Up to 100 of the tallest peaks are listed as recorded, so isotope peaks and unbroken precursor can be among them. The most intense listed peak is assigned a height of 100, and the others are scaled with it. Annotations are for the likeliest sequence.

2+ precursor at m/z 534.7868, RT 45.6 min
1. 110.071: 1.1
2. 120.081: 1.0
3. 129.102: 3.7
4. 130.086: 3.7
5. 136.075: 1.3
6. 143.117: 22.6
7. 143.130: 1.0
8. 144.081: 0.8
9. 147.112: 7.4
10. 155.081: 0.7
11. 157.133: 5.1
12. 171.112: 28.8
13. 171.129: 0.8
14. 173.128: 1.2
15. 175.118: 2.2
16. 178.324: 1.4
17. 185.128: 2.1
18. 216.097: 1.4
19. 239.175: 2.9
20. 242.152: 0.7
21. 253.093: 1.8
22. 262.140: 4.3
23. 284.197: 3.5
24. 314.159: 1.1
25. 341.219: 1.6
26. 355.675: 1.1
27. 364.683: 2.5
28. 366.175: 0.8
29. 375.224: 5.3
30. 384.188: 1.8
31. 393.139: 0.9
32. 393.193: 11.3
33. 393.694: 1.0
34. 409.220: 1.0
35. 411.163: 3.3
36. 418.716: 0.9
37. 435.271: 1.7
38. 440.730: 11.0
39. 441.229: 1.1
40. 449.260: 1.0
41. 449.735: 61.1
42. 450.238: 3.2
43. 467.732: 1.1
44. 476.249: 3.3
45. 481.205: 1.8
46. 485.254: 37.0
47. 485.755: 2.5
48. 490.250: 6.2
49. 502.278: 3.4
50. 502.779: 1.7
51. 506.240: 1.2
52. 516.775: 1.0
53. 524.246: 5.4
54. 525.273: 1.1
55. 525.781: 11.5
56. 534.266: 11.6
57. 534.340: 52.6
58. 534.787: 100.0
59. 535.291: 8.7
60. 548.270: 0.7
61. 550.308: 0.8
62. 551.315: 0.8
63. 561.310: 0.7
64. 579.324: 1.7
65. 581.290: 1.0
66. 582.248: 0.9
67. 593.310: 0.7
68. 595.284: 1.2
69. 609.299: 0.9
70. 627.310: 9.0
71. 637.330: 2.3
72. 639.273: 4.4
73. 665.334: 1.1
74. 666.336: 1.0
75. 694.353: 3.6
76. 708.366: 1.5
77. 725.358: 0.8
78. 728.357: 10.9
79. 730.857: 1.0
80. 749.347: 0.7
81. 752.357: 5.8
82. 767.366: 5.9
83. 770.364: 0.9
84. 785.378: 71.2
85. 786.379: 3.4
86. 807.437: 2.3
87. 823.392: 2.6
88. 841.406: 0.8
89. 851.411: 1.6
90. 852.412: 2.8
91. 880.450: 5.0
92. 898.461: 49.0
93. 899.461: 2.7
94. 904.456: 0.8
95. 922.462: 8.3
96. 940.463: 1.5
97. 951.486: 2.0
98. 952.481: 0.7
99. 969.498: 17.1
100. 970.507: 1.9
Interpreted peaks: {"110.071": "Imm-H", "129.102": "y1-18", "130.086": "y1-17", "143.117": "a2", "147.112": "y1", "157.133": "internal-AI-28", "171.112": "b2", "185.128": "internal-AI", "242.152": "internal-AIG", "253.093": "internal-HD", "262.140": "y2", "284.197": "b3", "314.159": "y5^2", "341.219": "b4", "355.675": "y6-18^2", "364.683": "y6^2", "366.175": "internal-HDL", "375.224": "y3", "384.188": "y7-18^2", "393.193": "y7^2", "393.694": "y7^2 13C", "409.220": "internal-IGTH", "411.163": "internal-GTHD", "440.730": "y8-18^2", "441.229": "y8-18^2 13C", "449.735": "y8^2", "450.238": "y8^2 13C", "476.249": "y9-18^2", "481.205": "internal-HDLD", "485.254": "y9^2", "485.755": "y9^2 13C", "490.250": "y4", "525.781": "prec-18^2", "534.787": "prec^2", "535.291": "prec^2 13C", "561.310": "b6-18", "579.324": "b6", "609.299": "y5-18", "627.310": "y5", "694.353": "b7", "728.357": "y6", "767.366": "y7-18", "785.378": "y7", "786.379": "y7 13C", "807.437": "b8", "880.450": "y8-18", "898.461": "y8", "899.461": "y8 13C", "904.456": "b9-18", "922.462": "b9", "951.486": "y9-18", "952.481": "y9-18 13C", "969.498": "y9", "970.507": "y9 13C"}
Candidate sequences:
1) VAIGTHDLDK (secure)
PTMs: none
Formula: C46H77N13O16
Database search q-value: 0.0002
Observed mass: 1067.559 Da
Stretches of unproven order: none

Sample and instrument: Organisms in this study: Yarrowia lipolytica and Rhodotorula toruloides. Conditions of this sample: strain: IFO0880; material: cells; method: label-free data-dependent acquisition, Orbitrap Fusion Lumos. Enzymatic digestion was performed using trypsin. Which fragmentation method? HCD.